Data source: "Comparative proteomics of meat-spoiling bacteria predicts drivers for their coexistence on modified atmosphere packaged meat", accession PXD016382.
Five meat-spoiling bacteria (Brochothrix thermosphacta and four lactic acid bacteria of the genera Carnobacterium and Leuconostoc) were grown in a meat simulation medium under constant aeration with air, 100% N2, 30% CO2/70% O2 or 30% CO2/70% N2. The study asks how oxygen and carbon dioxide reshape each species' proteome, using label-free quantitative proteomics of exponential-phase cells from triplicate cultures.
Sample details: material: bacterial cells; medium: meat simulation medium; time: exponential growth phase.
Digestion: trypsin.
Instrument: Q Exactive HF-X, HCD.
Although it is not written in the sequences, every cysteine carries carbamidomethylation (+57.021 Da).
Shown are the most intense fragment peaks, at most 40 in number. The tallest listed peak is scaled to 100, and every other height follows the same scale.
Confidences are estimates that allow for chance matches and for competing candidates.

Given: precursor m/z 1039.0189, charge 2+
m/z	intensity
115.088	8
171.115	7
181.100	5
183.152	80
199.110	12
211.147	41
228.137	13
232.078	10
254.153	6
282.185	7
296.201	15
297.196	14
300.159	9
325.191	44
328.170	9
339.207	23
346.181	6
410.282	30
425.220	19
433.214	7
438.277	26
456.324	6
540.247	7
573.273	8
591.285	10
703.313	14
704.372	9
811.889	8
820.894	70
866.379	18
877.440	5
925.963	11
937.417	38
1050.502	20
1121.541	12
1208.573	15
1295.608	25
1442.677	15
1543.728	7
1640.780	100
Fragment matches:
300.159 b3
Proposed sequence: AIDLFYDGSEFTVLETEK - 45%; else something else - 55%